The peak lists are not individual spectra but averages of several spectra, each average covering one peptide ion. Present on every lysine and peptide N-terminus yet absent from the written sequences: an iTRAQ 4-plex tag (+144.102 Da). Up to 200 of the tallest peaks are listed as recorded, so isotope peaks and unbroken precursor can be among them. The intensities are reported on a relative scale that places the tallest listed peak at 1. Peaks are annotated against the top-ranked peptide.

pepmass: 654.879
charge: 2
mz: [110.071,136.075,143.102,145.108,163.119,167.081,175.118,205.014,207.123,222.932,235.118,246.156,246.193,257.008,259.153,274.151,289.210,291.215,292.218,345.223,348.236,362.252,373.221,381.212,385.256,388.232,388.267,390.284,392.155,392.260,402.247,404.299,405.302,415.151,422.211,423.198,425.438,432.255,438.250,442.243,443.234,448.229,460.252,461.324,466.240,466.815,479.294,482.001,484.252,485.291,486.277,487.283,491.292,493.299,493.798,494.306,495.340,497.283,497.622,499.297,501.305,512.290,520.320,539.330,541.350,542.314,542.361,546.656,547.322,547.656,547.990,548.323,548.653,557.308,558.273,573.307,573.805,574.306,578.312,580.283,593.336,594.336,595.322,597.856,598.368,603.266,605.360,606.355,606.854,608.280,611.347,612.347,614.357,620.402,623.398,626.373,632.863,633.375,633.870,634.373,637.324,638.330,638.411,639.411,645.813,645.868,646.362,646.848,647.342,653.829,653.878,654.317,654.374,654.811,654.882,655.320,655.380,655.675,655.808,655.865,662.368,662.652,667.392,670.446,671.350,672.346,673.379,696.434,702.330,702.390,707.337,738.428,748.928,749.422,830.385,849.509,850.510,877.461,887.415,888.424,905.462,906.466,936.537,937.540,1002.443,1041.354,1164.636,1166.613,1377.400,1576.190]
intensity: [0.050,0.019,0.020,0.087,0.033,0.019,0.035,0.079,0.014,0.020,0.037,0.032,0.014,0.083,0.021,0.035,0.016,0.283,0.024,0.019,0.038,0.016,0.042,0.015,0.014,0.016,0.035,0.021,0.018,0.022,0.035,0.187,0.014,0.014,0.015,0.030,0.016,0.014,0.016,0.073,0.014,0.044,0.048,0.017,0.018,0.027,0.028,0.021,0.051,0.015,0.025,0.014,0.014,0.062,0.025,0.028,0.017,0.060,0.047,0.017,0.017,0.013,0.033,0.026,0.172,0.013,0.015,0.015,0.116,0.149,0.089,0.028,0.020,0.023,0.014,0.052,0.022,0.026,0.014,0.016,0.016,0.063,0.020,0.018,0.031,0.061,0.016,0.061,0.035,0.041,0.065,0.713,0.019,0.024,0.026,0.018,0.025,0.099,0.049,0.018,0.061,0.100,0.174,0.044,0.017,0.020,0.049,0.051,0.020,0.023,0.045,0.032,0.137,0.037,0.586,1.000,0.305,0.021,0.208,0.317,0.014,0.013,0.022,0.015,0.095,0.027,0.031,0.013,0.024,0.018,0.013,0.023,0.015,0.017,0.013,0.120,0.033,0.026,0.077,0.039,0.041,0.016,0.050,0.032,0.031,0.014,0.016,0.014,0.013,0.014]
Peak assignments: 291.215 y1, 404.299 y2, 638.411 y4, 849.509 y6, 936.537 y7, 274.151 b1, 373.221 b2, 460.252 b3, 557.308 b4, 671.350 b5, 905.462 b7, 620.402 y4-18, 442.243 b3-18, 246.156 a1, 345.223 a2, 432.255 a3, 877.461 a7, 645.868 p-18^2, 646.362 p-17^2, 654.882 p^2, 110.071 H immonium, 145.108 whole tag, 292.218 y1 M+1, 405.302 y2 M+1, 639.411 y4 M+1, 655.380 p^2 M+1, 672.346 b5 M+1, 850.510 y6 M+1, 906.466 b7 M+1, 937.540 y7 M+1
Interpretation: EVSPNPHIK (0.99)
Modified residues: only the fixed ones | Calculated monoisotopic mass: 1307.7441 Da | Share of listed intensity explained: 30% | Bonds covered: 7 of 8

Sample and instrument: Material from Plasmodium falciparum was analysed. Fragmentation: HCD.